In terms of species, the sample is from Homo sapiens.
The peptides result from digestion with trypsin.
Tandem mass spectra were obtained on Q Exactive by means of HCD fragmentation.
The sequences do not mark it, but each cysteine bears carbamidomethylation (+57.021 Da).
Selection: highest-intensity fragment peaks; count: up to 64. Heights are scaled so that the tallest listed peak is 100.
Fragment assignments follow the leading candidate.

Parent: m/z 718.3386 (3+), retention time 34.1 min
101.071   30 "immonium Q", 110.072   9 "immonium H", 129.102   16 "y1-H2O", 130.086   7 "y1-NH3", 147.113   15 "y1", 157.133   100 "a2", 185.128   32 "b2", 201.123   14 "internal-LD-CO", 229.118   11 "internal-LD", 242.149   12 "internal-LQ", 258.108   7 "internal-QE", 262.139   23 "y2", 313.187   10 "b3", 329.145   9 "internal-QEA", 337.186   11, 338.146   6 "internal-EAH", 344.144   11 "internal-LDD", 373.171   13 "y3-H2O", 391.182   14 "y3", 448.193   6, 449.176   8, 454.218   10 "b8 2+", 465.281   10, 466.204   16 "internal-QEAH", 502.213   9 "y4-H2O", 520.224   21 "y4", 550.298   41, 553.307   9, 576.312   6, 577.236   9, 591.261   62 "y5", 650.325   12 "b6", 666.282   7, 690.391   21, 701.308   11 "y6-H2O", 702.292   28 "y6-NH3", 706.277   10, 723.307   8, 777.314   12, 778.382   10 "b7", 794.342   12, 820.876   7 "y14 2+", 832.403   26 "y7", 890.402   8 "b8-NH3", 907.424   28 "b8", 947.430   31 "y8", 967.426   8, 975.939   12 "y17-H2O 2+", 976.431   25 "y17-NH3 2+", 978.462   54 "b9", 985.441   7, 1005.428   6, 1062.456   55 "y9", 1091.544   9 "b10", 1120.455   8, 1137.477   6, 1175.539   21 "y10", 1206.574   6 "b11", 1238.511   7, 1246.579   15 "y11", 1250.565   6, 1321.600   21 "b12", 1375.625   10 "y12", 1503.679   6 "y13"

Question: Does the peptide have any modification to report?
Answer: Yes, it carries deamidation on Q8.

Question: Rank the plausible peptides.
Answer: ALQEAHQQ[Deamidated]ALDDLQAEEDK
Reliability: 98%

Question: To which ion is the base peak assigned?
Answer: The signal at m/z 157.133 is annotated a2: the first 2 residues (AL), charge 1+, minus CO.

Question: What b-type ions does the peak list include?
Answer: b2, b3, b6, b7, b8, b9, b10, b11 and b12.